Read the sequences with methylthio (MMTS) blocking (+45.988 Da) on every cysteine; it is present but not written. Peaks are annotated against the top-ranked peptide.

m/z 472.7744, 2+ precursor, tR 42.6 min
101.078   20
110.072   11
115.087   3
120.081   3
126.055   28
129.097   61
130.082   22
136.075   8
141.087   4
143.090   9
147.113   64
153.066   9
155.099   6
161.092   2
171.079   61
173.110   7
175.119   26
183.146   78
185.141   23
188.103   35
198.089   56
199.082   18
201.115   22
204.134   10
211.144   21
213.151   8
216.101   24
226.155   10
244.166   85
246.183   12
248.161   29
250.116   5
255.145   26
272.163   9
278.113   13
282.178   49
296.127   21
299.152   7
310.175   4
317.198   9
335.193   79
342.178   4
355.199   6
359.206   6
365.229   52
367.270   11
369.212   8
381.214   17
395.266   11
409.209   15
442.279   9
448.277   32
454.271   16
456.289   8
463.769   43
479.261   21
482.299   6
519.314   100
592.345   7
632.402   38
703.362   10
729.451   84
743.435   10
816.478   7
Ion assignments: {"y(1)": 147.113, "y(2)": 248.161, "y(3)": 335.193, "y(4)": 448.277, "y(5)": 519.314, "y(6)": 632.402, "y(7)": 729.451, "y(7)++": 365.229, "y(8)": 816.478, "b(2)": 216.101, "b(2)-H2O": 198.089, "b(3)-NH3": 296.127, "b(4)-NH3": 409.209, "b(5)-H2O": 479.261, "b(6)-H2O": 592.345, "a(2)": 188.103, "parent-H2O++": 463.769, "PI internal": 211.144, "AIS internal": 272.163, "SPIA internal": 369.212, "PIAI internal": 395.266, "PIAIS internal": 482.299}
First choice: QSPIAISTK (confidence 99%)
Modifications: none
Elemental formula: C41H73N11O14
Precursor error: +0.4 ppm
Matched intensity: 50%
Cleavages seen: 8 of 8
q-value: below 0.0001
Species: Gallus gallus
Residues whose order the peaks leave open: none

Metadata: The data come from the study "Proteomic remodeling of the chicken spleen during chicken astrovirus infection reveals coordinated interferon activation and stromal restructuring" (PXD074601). The sample was sourced from Gallus gallus. Spleen homogenized in SDS buffer, FASP digestion with trypsin/LysC after TCEP reduction and MMTS alkylation; nanoAcquity UPLC RP-18 160 min gradient, Q Exactive, data-dependent top-12 MS/MS, label-free quantification. Digestion of the proteins employed trypsin. Recorded on Q Exactive.